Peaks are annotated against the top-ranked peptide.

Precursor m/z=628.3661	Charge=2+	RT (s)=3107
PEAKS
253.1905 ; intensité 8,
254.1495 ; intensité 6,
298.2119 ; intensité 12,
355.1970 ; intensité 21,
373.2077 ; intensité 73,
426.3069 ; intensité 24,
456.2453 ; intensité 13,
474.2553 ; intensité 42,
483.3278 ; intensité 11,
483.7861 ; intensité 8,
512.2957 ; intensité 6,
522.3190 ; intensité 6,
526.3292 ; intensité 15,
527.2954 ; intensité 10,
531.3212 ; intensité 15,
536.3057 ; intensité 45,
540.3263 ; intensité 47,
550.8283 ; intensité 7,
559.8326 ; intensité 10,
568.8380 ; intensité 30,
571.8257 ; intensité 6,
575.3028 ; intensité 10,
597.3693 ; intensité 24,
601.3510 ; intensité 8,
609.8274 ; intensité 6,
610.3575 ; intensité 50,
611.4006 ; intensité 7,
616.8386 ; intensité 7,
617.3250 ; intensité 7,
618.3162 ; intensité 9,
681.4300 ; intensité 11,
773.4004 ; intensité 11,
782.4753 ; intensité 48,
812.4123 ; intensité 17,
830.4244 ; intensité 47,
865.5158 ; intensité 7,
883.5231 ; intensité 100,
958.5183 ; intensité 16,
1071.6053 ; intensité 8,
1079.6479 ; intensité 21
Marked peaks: 254.1495 is PVG internal, 298.2119 is b(3), 355.1970 is y(4)-18, 373.2077 is y(4), 426.3069 is b(4), 456.2453 is y(5)-18, 474.2553 is y(5), 483.3278 is b(5), 527.2954 is y(11)-18^2+, 531.3212 is b(11)-18^2+, 536.3057 is y(11)^2+, 540.3263 is b(11)^2+, 559.8326 is b(12)-18^2+, 568.8380 is b(12)^2+, 571.8257 is y(12)^2+, 575.3028 is y(6), 681.4300 is b(7), 773.4004 is y(8), 782.4753 is b(8), 812.4123 is y(9)-18, 830.4244 is y(9), 865.5158 is b(9)-18, 883.5231 is b(9), 958.5183 is y(10), 1071.6053 is y(11), 1079.6479 is b(11)
Top hit: IAIKGPTTTPVGT [99%]
PTMs: none; Chemical formula: C56H98N14O18; Theoretical neutral mass: 1254.7184 Da; Precursor error: -0.6 ppm; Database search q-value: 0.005; Precursor neutral mass: 1254.718 Da; Specificity: one end was not made by the enzyme

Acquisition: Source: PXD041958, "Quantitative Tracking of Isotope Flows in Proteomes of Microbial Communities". Sample conditions: organism: acid mine drainage microbial community; material: biofilm; time: time point 0; setting: laboratory bioreactor, 40 °C, aerobic. Digest: trypsin. Instrument used: LTQ Orbitrap Velos. Fragmentation used: CID.